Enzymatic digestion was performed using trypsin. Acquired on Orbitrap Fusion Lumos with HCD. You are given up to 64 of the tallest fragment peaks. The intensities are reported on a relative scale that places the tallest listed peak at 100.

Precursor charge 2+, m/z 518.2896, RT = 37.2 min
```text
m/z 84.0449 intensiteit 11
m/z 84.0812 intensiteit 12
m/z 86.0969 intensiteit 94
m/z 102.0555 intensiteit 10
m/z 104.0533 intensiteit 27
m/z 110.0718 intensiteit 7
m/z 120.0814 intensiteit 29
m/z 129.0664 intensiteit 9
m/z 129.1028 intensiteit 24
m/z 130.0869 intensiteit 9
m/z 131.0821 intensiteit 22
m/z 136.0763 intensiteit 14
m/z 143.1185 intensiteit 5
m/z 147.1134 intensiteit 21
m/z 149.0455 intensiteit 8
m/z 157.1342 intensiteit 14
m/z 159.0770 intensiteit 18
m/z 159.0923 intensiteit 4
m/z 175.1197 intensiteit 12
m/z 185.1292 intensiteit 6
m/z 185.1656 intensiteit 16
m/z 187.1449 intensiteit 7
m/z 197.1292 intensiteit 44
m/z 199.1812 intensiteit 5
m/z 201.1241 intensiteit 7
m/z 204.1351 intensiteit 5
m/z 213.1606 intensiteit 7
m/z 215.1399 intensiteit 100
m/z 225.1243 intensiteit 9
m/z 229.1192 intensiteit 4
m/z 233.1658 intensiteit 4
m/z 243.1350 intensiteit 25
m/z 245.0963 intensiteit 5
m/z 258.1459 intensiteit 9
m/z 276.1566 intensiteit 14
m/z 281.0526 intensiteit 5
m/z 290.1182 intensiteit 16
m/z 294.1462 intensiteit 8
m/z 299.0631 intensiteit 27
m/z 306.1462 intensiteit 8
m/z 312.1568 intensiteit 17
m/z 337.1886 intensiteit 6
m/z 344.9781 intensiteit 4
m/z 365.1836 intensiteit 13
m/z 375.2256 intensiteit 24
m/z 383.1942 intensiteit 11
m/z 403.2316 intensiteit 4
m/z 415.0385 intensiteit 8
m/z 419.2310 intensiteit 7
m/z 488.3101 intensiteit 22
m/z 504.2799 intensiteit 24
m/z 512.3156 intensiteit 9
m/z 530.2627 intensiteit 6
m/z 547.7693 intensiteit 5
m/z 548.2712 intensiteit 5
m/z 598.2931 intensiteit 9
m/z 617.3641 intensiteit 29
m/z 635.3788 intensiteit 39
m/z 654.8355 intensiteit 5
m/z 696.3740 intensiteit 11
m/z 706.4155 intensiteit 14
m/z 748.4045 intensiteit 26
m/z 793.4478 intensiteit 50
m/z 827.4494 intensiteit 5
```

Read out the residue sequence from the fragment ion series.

Given a precursor m/z of 518.2896 and a charge of 2+, the neutral mass equals 1034.565 Da.

Start at 19.018 (water plus a proton) and follow the y series from the C-terminus:
y1 147.1134: +128.0956 = K
y2 276.1566: +129.0432 = E
y3 375.2256: +99.0690 = V
y4 488.3101: +113.0845 = L/I
y5 635.3788: +147.0687 = F
y6 706.4155: +71.0367 = A
y7 793.4478: +87.0323 = S
From the last y ion to the whole peptide (MH+): 242.12 = perhaps E + L/I, or K + N (order unknown)

b series, N-terminal residue first, counted from a proton (1.007):
b2 243.1350: +242.1277 = perhaps E + L/I, or K + N (order unknown)
b? 548.2712: +305.1362 = a gap (residues unknown)

Sequence with mass gaps: [gap 242.1277]SAFLVEK. Mass does not tell L from I, so L stands for either.

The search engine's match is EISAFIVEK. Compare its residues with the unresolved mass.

EI accounts for the 242.1277 gap (calc. 242.127).
Calculated mass 1034.565 Da; observed 1034.565 Da.

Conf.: 99%
Annotated peaks: 84.0449 imm E-H2O | 84.0812 imm K-NH3 | 86.0969 imm L/I | 102.0555 a1 | 120.0814 imm F | 129.1028 y1-H2O | 130.0869 y1-NH3 | 131.0821 internal SA-CO | 147.1134 y1 | 159.0770 internal SA | 185.1656 internal IV-CO | 201.1241 internal IS | 213.1606 internal IV | 215.1399 a2 | 225.1243 b2-H2O | 229.1192 internal VE | 243.1350 b2 | 258.1459 y2-H2O | 276.1566 y2 | 306.1462 internal SAF | 312.1568 b3-H2O | 375.2256 y3 | 383.1942 b4-H2O | 419.2310 internal ISAF | 488.3101 y4 | 530.2627 b5-H2O | 548.2712 b5 | 617.3641 y5-H2O | 635.3788 y5 | 706.4155 y6 | 793.4478 y7